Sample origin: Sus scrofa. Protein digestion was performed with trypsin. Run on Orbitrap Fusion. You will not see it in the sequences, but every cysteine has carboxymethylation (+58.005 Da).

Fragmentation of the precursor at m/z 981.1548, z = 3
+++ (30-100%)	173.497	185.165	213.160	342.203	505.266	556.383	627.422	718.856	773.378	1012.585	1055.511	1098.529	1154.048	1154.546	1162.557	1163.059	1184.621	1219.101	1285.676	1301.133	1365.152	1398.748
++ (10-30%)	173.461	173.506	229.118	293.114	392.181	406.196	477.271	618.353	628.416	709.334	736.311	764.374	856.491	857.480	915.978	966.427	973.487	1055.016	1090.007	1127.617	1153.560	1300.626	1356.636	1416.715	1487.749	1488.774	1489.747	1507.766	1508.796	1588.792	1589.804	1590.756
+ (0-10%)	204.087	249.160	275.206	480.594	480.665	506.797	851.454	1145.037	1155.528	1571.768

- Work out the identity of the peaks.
  y2 +KK 275.206
y5 +PAL 556.383
y6 +A 627.422
y8 +ND 856.491
y10 +GV 1012.585
y10^2+ 506.797
y11 +D 1127.617
y12 +G 1184.621
y13 +T 1285.676
y14 +M 1416.715
y15 +A 1487.749
y16 +T 1588.792
y17^2+ +I 851.454
y18^2+ +E 915.978
y19^2+ +D 973.487
y20^2+ +Y 1055.016
y21^2+ +S 1098.529
y22^2+ +Q 1162.557
y23^2+ +L 1219.101
y24^2+ +Y 1300.626
y25^2+ +E 1365.152
b2 +IV 213.160
b3 +E 342.203
b4 +Y 505.266
b5 +L 618.353
y16-NH3 1571.768
y21-NH3^2+ 1090.007
y22-H2O^2+ 1153.560
y22-NH3^2+ 1154.048
y25-NH3^2+ 1356.636
a2 185.165
a4 477.271
internal-VE 229.118
internal-EY 293.114
internal-VEY 392.181
internal-EYL 406.196
y20^2+ isotope 1055.511
y22-NH3^2+ isotope 1154.546
y22^2+ isotope 1163.059
y24^2+ isotope 1301.133
y16 isotope 1589.804

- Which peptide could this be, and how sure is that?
  * IVEYLQSYDEITAMTGDGVNDAPALKK - 99%